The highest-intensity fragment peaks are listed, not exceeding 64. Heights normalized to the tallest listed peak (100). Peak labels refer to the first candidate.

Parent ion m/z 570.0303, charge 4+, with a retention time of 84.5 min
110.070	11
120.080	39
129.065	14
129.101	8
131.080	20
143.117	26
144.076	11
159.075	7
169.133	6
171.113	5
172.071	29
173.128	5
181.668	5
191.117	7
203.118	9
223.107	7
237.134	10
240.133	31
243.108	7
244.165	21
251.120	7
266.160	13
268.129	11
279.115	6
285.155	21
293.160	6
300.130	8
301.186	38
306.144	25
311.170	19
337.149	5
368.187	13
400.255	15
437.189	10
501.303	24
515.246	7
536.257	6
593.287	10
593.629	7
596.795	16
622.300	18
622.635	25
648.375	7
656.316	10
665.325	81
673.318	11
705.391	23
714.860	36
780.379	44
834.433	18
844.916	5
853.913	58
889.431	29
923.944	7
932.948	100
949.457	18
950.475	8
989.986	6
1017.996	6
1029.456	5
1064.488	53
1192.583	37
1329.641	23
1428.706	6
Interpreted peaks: y17++ = 932.948 | y12++ = 665.325 | y15++ = 853.913 | y10 = 1064.488 | y14++ = 780.379 | imm(F) = 120.080 | y3 = 301.186 | y11 = 1192.583 | y13++ = 714.860 | int NG = 172.071 | y16++ = 889.431 | int GI-CO = 143.117 | y17+++ iso1 = 622.635 | int SAF = 306.144 | y5 = 501.303 | y12 = 1329.641 | y7 = 705.391 | int NGI = 285.155 | y2 = 244.165 | int SA-CO = 131.080 | y9 = 949.457 | y17+++ = 622.300 | y8 = 834.433 | y11++ = 596.795 | y4 = 400.255 | b2 = 129.065 | int HK = 266.160 | imm(H) = 110.070 | int NG-CO = 144.076 | y16+++ = 593.287 | int VH = 237.134 | b13-NH3++ = 656.316 | y1-H2O = 129.101 | b4 = 300.130 | b3 = 243.108 | int SA = 159.075 | y17-H2O++ = 923.944 | int FM-CO = 251.120 | y6 = 648.375 | int FMVH = 515.246 | int FM = 279.115 | y19++ = 1017.996 | y13 = 1428.706 | int GI = 171.113
Sequences that fit:
- GANGISAFMVHKDDEGFTVGPK 99%
Mods: none; Intensity explained: 84%; Bonds covered: 19 of 21; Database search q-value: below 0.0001; Species: Mycobacterium tuberculosis

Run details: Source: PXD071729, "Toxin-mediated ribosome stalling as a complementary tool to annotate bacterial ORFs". The sample analysed here came from Mycobacterium tuberculosis H37Rv. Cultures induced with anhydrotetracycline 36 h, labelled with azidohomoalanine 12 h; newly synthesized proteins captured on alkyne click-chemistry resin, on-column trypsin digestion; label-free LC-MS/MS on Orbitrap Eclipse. Protease for the digest: trypsin. MS instrument: Orbitrap Eclipse.